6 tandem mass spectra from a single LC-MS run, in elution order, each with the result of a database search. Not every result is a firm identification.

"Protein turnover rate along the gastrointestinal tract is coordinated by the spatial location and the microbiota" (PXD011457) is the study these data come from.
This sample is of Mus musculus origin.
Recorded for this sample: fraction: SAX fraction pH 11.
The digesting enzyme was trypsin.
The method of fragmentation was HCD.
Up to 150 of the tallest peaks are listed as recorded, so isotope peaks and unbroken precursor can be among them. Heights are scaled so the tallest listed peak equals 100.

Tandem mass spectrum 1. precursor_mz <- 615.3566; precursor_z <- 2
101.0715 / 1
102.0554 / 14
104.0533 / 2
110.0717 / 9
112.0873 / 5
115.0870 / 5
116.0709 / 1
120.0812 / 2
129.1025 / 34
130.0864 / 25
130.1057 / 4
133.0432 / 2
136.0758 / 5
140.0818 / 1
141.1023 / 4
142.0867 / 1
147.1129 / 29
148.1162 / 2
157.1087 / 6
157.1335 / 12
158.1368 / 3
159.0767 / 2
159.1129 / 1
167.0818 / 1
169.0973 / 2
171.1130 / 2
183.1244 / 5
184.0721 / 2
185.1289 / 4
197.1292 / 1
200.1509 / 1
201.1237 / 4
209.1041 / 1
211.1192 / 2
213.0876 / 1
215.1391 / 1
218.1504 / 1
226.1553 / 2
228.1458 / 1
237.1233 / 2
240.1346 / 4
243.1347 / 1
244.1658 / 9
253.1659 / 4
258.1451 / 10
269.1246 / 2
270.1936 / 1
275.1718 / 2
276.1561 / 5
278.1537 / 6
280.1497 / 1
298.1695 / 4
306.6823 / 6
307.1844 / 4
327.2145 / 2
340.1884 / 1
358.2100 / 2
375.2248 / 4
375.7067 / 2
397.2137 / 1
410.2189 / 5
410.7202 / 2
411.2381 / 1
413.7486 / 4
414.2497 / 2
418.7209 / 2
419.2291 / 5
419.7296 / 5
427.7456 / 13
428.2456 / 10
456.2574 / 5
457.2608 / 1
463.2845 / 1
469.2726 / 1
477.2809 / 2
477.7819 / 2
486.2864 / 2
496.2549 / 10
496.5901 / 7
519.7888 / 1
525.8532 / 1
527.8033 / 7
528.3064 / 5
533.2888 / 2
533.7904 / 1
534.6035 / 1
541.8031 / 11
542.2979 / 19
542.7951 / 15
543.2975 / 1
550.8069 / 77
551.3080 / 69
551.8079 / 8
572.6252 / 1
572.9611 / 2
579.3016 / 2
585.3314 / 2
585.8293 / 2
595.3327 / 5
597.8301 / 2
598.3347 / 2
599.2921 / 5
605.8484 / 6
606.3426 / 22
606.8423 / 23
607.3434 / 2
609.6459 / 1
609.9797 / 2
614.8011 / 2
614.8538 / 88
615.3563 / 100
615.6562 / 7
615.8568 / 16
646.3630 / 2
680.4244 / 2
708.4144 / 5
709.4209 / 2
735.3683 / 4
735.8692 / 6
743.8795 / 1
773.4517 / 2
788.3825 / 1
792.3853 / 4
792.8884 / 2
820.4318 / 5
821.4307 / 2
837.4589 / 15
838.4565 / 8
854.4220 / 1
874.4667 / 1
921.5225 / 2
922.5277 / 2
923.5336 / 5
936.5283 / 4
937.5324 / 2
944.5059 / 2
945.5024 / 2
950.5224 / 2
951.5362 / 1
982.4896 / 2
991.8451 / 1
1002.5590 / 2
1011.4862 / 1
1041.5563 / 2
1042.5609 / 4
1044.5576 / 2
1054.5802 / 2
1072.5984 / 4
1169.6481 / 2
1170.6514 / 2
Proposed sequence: RAVERLEVEK isolated at M+1
Confidence: 0.99
Also possible: none in contention
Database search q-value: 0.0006
Observed mass: 1228.699 Da (M+1 peak)
Peak labels: 615.36 precursor++ isotope; 614.85 precursor++; 129.10 y1-H2O; 147.11 y1; 130.09 y1-NH3; 606.84 precursor-NH3++ isotope; 606.34 precursor-NH3++; 615.86 precursor++ 2nd isotope; 837.46 b7-NH3; 102.06 E immonium; 427.75 b7++; 541.80 b9++; 428.25 b7++ isotope; 258.15 y2-H2O; 838.46 b7-NH3 isotope; 527.80 y9-H2O++; 306.68 b5++; 605.85 precursor-H2O++; 419.73 b7-NH3++ isotope; 112.09 R-NH3 immonium; 456.26 b4; 708.41 b6-NH3; 276.16 y2; 528.31 y9-H2O++ isotope; 419.23 b7-NH3++; 595.33 b5-NH3; 307.18 b5++ isotope; 375.22 y3; 936.53 b8-NH3; 130.11 y1-H2O isotope; 298.17 b5-NH3++; 1072.60 y9; 148.12 y1 isotope; 533.29 b9-NH3++; 327.21 b3; 607.34 precursor-NH3++ 2nd isotope; 211.12 b2-NH3; 937.53 b8-NH3 isotope; 477.28 b8++; 773.45 y6; 477.78 b8++ isotope; 709.42 b6-NH3 isotope; 200.15 a2; 457.26 b4 isotope; 533.79 b9-NH3++ isotope; 228.15 b2

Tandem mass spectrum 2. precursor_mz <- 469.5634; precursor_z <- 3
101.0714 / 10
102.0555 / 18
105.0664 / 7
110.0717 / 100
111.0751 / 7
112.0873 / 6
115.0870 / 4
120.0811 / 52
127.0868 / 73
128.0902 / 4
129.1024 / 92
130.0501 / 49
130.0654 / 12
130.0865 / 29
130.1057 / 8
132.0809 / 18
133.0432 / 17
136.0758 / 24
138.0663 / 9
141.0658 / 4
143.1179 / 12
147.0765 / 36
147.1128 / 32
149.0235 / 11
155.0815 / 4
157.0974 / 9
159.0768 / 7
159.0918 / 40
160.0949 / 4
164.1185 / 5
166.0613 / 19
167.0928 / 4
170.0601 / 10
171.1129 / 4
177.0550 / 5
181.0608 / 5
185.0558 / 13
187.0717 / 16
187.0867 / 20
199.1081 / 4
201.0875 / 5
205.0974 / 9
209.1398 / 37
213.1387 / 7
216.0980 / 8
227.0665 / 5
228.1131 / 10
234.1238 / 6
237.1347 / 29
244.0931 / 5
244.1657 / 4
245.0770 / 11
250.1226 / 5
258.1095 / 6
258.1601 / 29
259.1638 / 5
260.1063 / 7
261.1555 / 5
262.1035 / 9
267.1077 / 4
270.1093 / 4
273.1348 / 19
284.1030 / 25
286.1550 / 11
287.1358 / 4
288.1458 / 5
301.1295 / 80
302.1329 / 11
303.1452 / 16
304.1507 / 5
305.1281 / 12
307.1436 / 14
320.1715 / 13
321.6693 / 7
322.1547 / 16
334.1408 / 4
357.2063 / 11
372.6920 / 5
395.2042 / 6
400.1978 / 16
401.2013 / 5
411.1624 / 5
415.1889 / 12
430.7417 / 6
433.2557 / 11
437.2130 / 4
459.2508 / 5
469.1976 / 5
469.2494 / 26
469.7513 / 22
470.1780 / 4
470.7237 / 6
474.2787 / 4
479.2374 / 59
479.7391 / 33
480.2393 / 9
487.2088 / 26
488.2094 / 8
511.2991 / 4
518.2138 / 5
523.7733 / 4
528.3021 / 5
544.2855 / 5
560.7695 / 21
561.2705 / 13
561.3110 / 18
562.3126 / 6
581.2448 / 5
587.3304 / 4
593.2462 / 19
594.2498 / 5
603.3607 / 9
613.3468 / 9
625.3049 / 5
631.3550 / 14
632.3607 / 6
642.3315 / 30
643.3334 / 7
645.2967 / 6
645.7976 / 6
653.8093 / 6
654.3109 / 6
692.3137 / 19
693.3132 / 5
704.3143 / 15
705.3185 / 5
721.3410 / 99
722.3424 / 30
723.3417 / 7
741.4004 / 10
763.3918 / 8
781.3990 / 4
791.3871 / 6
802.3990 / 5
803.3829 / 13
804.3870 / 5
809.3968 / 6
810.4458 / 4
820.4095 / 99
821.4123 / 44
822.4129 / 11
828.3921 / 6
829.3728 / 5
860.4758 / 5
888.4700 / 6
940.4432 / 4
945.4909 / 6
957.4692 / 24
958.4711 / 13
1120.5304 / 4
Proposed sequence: VWYHVC(cam)SNRGK isolated at M+1
Confidence: 0.90
Also possible: none in contention
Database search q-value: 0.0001
Observed mass: 1405.668 Da (M+1 peak)
Peak labels: 110.07 H immonium; 721.34 y6; 820.41 y7; 129.10 y1-H2O; 479.24 y8++; 821.41 y7 isotope; 159.09 W immonium; 479.74 y8++ isotope; 147.11 y1; 722.34 y6 isotope; 130.09 y1-NH3; 258.16 a2; 487.21 int WYH; 136.08 Y immonium; 957.47 y8; 560.77 y9++; 561.31 y5; 133.04 C(cam) immonium; 400.20 int YHV; 704.31 y6-NH3; 803.38 y7-NH3; 561.27 y9++ isotope; 958.47 y8 isotope; 822.41 y7 2nd isotope; 286.16 b2; 480.24 y8++ 2nd isotope; 488.21 int WYH isotope; 111.08 H immonium isotope; 723.34 y6 2nd isotope; 645.30 y10-NH3++; 562.31 y5 isotope; 654.31 y10++ isotope; 112.09 R-NH3 immonium; 645.80 y10-NH3++ isotope; 653.81 y10++; 705.32 y6-NH3 isotope; 259.16 a2 isotope; 401.20 int YHV isotope; 804.39 y7-NH3 isotope; 802.40 y7-H2O; 518.21 int C(cam)SNR; 544.29 y5-NH3; 1120.53 y9; 160.09 W immonium isotope; 940.44 y8-NH3; 474.28 y4

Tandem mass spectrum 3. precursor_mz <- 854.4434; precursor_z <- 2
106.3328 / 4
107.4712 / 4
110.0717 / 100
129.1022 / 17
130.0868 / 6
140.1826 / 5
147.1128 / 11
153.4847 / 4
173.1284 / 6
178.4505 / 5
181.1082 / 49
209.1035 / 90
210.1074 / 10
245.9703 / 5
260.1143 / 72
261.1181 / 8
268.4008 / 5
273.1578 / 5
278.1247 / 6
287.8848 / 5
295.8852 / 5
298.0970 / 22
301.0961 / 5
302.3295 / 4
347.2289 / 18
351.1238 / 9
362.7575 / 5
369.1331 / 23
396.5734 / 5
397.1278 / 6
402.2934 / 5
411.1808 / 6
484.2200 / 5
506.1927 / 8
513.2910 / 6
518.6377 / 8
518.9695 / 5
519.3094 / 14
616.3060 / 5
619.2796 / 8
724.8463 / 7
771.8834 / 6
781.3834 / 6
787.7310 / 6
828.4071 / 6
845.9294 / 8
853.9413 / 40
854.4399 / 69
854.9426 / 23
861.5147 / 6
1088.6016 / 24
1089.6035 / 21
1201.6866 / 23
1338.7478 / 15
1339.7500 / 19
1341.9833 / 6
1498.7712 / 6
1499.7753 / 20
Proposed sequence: HAC(cam)HLSQRLQESLK isolated at M+1
Confidence: 0.99
Also possible: none in contention
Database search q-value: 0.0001
Observed mass: 1706.872 Da (M+1 peak)
Peak labels: 110.07 H immonium; 209.10 b2; 854.44 precursor++ isotope; 181.11 a2; 853.94 precursor++; 1088.60 y9; 369.13 b3; 854.94 precursor++ 2nd isotope; 1201.69 y10; 298.10 int C(cam)H; 1089.60 y9 isotope; 1499.78 y12 isotope; 1339.75 y11 isotope; 347.23 y3; 129.10 y1-H2O; 1338.75 y11; 147.11 y1; 210.11 b2 isotope; 351.12 b3-H2O; 506.19 b4; 619.28 b5; 1498.77 y12; 771.88 b13-H2O++; 411.18 int C(cam)HL; 130.09 y1-NH3; 616.31 b10++

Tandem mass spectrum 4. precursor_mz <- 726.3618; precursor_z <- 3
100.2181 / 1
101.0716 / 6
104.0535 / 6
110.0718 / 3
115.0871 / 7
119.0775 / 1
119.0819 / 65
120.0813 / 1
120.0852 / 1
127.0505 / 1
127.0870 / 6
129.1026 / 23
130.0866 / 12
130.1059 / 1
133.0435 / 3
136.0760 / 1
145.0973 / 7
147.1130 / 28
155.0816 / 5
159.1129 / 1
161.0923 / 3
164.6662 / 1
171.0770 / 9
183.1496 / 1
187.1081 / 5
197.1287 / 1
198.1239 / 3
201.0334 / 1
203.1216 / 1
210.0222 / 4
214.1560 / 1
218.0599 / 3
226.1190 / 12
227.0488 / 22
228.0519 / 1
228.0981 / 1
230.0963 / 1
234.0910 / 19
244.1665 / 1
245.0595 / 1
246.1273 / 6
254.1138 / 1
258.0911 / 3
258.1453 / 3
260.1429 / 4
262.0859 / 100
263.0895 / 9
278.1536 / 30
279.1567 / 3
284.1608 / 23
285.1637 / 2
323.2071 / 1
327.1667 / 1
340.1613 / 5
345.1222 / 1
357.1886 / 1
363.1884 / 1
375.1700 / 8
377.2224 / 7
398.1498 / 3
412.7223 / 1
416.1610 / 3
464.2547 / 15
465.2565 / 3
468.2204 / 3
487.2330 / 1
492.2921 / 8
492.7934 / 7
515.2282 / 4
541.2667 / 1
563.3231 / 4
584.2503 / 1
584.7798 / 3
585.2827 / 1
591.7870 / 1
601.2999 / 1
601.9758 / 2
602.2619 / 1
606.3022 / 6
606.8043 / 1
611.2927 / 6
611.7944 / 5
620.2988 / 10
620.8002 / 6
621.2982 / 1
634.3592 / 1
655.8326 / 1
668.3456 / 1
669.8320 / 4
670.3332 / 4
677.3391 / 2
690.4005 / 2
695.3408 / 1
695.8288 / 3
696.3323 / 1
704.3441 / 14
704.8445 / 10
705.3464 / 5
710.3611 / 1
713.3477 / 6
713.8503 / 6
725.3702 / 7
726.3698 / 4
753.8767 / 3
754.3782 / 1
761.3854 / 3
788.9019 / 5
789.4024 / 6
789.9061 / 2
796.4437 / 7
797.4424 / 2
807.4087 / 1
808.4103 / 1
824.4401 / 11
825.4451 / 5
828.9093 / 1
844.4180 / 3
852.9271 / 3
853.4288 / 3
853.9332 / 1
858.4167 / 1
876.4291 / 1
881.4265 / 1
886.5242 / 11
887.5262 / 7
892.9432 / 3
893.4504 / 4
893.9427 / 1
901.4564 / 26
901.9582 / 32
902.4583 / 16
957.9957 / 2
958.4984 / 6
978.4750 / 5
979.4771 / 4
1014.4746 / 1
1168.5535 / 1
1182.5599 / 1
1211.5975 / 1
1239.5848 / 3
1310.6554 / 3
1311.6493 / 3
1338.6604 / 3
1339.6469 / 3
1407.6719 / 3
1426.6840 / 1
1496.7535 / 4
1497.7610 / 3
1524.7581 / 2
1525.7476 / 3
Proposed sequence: TC(cam)IPQNQTRVPC(cam)SAVSVMK isolated at M+1
Confidence: 0.99
Also possible: none in contention
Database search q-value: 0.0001
Observed mass: 2176.064 Da (M+1 peak)
Peak labels: 262.09 b2; 901.96 y16++ isotope; 278.15 y2; 147.11 y1; 901.46 y16++; 129.10 y1-H2O; 234.09 a2; 902.46 y16++ 2nd isotope; 464.25 y4; 130.09 y1-NH3; 263.09 b2 isotope; 375.17 b3; 377.22 y3; 725.37 int PQNQTR; 104.05 M immonium; 958.50 y17++ isotope; 101.07 Q immonium; 789.40 y14++ isotope; 978.48 y9; 788.90 y14++; 340.16 int PQN; 515.23 int PC(cam)SAV; 260.14 y2-H2O; 726.37 int PQNQTR isotope; 979.48 y9 isotope; 563.32 y5; 893.45 y16-NH3++ isotope; 892.94 y16-NH3++; 468.22 int PQNQ; 853.43 y15++ isotope; 416.16 int PC(cam)SA; 465.26 y4 isotope; 844.42 y15-NH3++; 133.04 C(cam) immonium; 279.16 y2 isotope; 852.93 y15++; 258.15 int SAV; 958.00 y17++; 789.91 y14++ 2nd isotope; 345.12 int PC(cam)S; 881.43 y8; 853.93 y15++ 2nd isotope; 634.36 y6; 541.27 b9-H2O++; 602.26 int PC(cam)SAVS; 130.11 y1-H2O isotope

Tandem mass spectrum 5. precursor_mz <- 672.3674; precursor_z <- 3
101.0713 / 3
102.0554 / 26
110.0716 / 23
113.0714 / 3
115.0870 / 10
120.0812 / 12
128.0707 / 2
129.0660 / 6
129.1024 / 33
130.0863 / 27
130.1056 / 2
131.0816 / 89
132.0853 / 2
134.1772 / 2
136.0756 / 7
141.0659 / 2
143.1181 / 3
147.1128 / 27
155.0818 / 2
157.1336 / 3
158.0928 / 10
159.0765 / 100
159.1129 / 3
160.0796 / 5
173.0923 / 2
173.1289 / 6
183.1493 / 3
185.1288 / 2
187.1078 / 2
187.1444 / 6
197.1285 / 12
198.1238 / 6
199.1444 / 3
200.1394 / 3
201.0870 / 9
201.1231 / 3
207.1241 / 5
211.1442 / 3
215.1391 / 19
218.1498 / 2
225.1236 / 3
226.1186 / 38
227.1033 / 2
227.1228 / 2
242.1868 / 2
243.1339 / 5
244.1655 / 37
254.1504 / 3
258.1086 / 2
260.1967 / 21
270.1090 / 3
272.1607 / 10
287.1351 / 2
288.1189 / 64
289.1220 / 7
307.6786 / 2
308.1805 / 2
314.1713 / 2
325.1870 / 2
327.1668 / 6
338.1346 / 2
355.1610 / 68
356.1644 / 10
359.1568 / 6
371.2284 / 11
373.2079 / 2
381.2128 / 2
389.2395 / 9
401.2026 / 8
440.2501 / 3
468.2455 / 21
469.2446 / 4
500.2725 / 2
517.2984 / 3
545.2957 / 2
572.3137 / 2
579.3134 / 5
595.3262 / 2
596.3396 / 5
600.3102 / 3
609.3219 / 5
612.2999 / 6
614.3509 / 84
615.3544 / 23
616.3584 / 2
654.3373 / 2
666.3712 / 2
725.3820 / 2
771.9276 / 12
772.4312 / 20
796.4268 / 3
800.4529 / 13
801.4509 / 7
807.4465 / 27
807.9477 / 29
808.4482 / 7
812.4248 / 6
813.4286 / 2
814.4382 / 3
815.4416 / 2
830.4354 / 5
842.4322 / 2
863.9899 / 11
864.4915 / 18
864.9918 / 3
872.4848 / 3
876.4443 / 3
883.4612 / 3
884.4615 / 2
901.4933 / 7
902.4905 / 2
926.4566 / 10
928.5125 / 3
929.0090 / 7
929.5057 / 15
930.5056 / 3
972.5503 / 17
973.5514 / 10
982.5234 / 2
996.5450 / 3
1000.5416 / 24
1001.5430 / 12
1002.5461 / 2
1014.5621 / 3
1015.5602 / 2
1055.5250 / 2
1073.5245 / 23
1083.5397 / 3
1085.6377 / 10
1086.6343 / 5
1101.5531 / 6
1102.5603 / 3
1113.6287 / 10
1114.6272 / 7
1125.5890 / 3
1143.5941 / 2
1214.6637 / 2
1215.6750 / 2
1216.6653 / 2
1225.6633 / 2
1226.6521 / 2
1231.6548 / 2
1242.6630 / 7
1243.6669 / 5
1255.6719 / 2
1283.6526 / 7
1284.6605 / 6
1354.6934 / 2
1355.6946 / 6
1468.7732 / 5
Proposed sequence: SAEIAGVRSETISVPQEIK isolated at M+1
Confidence: 0.99
Also possible: none in contention
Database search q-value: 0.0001
Observed mass: 2014.080 Da (M+1 peak)
Peak labels: 159.08 b2; 131.08 a2; 614.35 y5; 355.16 int PQE; 288.12 b3; 226.12 int PQ; 129.10 y1-H2O; 807.95 y15++ isotope; 807.45 y15++; 147.11 y1; 130.09 y1-NH3; 102.06 E immonium; 615.35 y5 isotope; 468.25 int PQEI; 260.20 y2; 772.43 y14++ isotope; 215.14 int TI; 864.49 y16++ isotope; 929.51 y17++ 2nd isotope; 800.45 y7; 771.93 y14++; 197.13 int VP; 863.99 y16++; 371.23 y3-H2O; 356.16 int PQE isotope; 389.24 y3; 201.09 int AE; 401.20 b4; 808.45 y15++ 2nd isotope; 929.01 y17++ isotope; 801.45 y7 isotope; 1283.65 b13-H2O; 289.12 b3 isotope; 198.12 int PQ-CO; 187.14 int TI-CO; 1284.66 b13-H2O isotope; 173.13 int IS-CO; 129.07 int AG; 1101.55 b11; 596.34 y5-H2O; 160.08 b2 isotope; 243.13 int EI; 469.24 int PQEI isotope; 101.07 Q immonium; 270.11 b3-H2O; 928.51 y17++; 1102.56 b11 isotope; 225.12 int EI-H2O; 864.99 y16++ 2nd isotope; 159.11 int SV-CO; 1083.54 b11-H2O; 517.30 y4; 201.12 int IS; 157.13 int IA-CO; 373.21 a4; 307.68 y5++; 308.18 y5++ isotope; 132.09 a2 isotope; 185.13 int IA; 258.11 int QE; 242.19 y2-H2O; 314.17 int AEI; 173.09 int AE-CO; 325.19 int VPQ; 141.07 b2-H2O; 616.36 y5 2nd isotope; 500.27 y4-NH3; 187.11 int SV; 130.11 y1-H2O isotope; 227.12 int PQ isotope; 572.31 y10++

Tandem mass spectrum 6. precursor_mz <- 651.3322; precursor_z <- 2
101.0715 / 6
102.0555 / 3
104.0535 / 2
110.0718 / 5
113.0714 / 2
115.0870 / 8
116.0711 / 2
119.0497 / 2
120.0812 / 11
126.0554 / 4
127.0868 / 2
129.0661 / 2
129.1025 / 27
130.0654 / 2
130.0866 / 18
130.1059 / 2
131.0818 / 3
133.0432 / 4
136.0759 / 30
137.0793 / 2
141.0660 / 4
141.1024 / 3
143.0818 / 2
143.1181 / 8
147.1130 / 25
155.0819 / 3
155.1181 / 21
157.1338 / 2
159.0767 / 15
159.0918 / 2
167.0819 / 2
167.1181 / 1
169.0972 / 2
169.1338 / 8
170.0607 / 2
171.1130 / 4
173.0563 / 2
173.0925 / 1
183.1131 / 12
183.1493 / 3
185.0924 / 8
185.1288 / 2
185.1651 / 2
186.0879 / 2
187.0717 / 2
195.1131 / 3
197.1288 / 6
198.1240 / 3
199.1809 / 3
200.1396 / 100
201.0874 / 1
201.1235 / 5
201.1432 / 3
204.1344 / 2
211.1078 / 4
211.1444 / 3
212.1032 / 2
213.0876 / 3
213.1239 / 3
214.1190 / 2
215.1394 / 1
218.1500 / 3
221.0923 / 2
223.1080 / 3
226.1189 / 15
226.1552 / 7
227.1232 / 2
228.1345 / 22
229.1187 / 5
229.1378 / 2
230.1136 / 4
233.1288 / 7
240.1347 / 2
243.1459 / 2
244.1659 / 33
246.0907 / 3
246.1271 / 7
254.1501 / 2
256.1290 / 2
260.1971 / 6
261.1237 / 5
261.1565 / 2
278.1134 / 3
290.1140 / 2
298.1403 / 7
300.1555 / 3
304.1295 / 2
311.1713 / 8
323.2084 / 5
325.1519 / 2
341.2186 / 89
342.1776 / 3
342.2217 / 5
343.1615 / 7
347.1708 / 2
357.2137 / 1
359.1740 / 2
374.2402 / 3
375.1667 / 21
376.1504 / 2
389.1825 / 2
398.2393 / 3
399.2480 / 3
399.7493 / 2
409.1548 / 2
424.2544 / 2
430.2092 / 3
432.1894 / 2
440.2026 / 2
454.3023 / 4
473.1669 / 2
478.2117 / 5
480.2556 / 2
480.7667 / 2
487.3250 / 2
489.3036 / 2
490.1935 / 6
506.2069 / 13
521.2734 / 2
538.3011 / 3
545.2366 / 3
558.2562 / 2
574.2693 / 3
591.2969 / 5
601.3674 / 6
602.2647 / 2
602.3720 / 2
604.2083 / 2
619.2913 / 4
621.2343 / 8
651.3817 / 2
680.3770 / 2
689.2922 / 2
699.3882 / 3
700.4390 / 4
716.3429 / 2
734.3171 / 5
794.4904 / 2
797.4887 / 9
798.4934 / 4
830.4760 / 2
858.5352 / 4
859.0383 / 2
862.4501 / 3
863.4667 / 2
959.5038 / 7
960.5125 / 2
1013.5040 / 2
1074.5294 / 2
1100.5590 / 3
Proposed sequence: (cam)-GLDPYNMLPPK
Confidence: 0.70
Also possible: none in contention
Observed mass: 1300.650 Da
Peak labels: 200.14 a2; 341.22 y3; 244.17 y2; 136.08 Y immonium; 129.10 y1-H2O; 147.11 y1; 228.13 b2; 375.17 int PYN; 130.09 y1-NH3; 506.21 int PYNM; 185.09 int DP-CO; 233.13 int PY-CO; 959.50 y8; 226.16 y2-H2O; 343.16 b3; 490.19 int DPYN; 201.12 int LD-CO; 261.12 int PY; 323.21 y3-H2O; 229.12 int LD; 342.22 y3 isotope; 619.29 int PYNML; 454.30 y4; 278.11 int YN; 183.15 int LP-CO; 211.14 int LP; 699.39 y6; 862.45 y7; 195.11 int PP; 201.14 a2 isotope; 246.09 int NM; 213.09 int DP; 1074.53 y9; 104.05 M immonium; 480.26 y8++; 359.17 int NML; 960.51 y8 isotope; 376.15 int DPY; 130.11 y1-H2O isotope; 137.08 Y immonium isotope; 325.15 b3-H2O; 409.15 int YNM; 716.34 int PYNMLP; 229.14 b2 isotope; 167.12 int PP-CO